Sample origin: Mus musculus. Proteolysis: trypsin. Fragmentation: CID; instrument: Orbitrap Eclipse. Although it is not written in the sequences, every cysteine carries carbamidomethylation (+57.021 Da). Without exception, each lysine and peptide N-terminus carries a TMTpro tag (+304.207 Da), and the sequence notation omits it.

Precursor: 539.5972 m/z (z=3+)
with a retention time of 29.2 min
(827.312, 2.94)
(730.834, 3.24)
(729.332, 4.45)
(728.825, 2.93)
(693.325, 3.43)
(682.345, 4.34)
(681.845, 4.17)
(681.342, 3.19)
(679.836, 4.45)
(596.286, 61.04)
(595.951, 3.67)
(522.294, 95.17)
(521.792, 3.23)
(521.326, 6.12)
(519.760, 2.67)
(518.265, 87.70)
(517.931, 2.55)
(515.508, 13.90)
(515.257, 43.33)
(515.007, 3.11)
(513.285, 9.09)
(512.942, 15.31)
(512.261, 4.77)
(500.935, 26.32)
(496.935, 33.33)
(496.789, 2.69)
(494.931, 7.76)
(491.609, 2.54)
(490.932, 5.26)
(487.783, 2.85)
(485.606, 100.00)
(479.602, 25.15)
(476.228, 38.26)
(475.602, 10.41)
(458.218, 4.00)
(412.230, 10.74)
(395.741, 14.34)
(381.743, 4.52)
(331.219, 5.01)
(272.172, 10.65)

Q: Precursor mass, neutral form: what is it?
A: 1615.770 Da = 3 × (m/z − 1.00728).

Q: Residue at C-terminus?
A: Arginine (R).

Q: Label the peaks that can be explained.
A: 476.228 (y_4), 827.312 (y_7 +PSS(+79.97)), 331.219 (b_3 2+ +SLR), 395.741 (b_4 2+ +E), 487.783 (b_6 2+ +PS), 693.325 (b_9 2+ +S(+79.97)PM(+15.99)), 412.230 (y_4-CH4SO), 458.218 (y_4-H2O), 729.332 (y_7-H3PO4), 522.294 (b_7-H3PO4 2+), 518.265 (p-CH4SO 3+)

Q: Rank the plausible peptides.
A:
  SLREPSS(+79.97)PM(+15.99)GR 98%

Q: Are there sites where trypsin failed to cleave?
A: No cut occurred after R3, so the count is 1.

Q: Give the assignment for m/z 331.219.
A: The identity of the m/z 331.219 peak is b_3 2+: the first 3 residues (SLR), charge 2+.